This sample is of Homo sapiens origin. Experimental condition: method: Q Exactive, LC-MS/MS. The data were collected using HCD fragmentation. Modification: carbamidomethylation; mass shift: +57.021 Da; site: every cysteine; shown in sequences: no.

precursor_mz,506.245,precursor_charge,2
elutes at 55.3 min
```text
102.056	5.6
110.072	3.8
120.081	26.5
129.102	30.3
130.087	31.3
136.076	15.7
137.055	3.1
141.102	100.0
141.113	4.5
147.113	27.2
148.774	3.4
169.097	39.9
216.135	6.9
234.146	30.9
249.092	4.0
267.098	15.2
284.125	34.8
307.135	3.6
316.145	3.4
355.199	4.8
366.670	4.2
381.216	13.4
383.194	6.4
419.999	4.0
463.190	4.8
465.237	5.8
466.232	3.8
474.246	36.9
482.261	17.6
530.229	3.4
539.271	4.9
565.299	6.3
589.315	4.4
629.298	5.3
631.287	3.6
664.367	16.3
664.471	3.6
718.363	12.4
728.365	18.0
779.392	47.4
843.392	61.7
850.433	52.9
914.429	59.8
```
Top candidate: PADVM(ox)TFSK
Reliability: 0.99
Could also be: n/a
PTMs: oxidation on M5; Elemental formula: C44H70N10O15S; Monoisotopic mass: 1010.4743 Da; Intensity explained: 88%; Cleavages seen: 8 of 8; Protein match: 4-aminobutyrate aminotransferase, mitochondrial (ABAT, P80404); Position in protein: 349-357; Organism: Homo sapiens; Neutral mass: 1010.475 Da; Order not shown by the fragments: none
Interpreted peaks: Imm-F at 120.081, y_1-H2O at 129.102, y_1-NH3 at 130.087, a_2 at 141.102, y_1 at 147.113, b_2 at 169.097, y_2-H2O at 216.135, y_2 at 234.146, int. M(ox)T at 249.092, b_3 at 284.125, a_4 at 355.199, y_3 at 381.216, b_4 at 383.194, int. DVM(ox)T at 463.190, y_4-NH3 at 465.237, b_5-CH4SO at 466.232, prec-CH4SO^2 at 474.246, y_4 at 482.261, b_5 at 530.229, y_5-CH4SO at 565.299, y_5 at 629.298, y_6-CH4SO at 664.367, y_6 at 728.365, y_7-CH4SO at 779.392, y_7 at 843.392, y_8-CH4SO at 850.433, y_8 at 914.429